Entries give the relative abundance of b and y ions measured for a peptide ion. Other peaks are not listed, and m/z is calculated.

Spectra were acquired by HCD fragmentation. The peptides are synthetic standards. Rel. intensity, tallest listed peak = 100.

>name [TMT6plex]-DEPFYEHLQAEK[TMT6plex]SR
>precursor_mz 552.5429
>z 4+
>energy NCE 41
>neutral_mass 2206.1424
     peak_mz      rel_int          Ion
======================================
     175.119           12           y1
     262.151            3           y2
     310.208            8         y3²⁺
     345.197           32           b1
     374.729            3         y4²⁺
     399.902           15         y8³⁺
     410.248           11         y5²⁺
     474.240          100           b2
     530.819           67         y7²⁺
     571.292           31           b3
     574.267            8         b7²⁺
     599.349           41         y8²⁺
     619.409            4           y3
     663.870           21         y9²⁺
     718.361           57           b4
     745.402           16        y10²⁺
     748.451            2           y4
     818.936            3        y11²⁺
     819.489            8           y5
     867.462            1        y12²⁺
     881.424           14           b5
     947.547            9           y6
    1010.467           17           b6
    1060.631            5           y7

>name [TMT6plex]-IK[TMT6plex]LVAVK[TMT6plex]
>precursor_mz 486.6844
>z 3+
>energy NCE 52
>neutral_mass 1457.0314
     peak_mz      rel_int          Ion
======================================
     343.254           96           b1
     350.760           78         b2²⁺
     376.276          100           y1
     407.302           67         b3²⁺
     456.836           39         b4²⁺
     475.344           34           y2
     492.355            7         b5²⁺
     546.381           66           y3
     645.450           17           y4
     700.512           19           b2
     758.534           14           y5
     813.596            9           b3
     912.665            6           b4

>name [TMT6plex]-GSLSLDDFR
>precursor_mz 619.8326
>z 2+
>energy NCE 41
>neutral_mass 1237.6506
     peak_mz      rel_int          Ion
======================================
     175.119           24           y1
     287.192            6           b1
     322.187          100           y2
     374.224           13           b2
     437.214           11           y3
     487.308           11           b3
     574.340           20           b4
     687.424            3           b5
     752.357            2           y6
     802.451           14           b6
     865.441            1           y7
     917.478           22           b7
     952.473            1           y8

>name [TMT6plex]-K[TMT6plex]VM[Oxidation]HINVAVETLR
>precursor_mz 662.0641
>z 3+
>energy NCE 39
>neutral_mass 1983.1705
     peak_mz      rel_int          Ion
======================================
     175.119          100           y1
     288.203           13           y2
     294.218           27         b1²⁺
     343.752           38         b2²⁺
     389.251           32           y3
     417.270           24         b3²⁺
     485.799           34         b4²⁺
     518.293           13           y4
     542.341           11         b5²⁺
     576.330            6        y10²⁺
     587.428           18           b1
     599.363           29         b6²⁺
     648.897           10         b7²⁺
     684.415           13         b8²⁺
     686.497           11           b2
     688.399           43           y6
     787.467           27           y7
     833.532            4           b3
     901.510           66           y8
    1014.594           22           y9
    1151.653           11          y10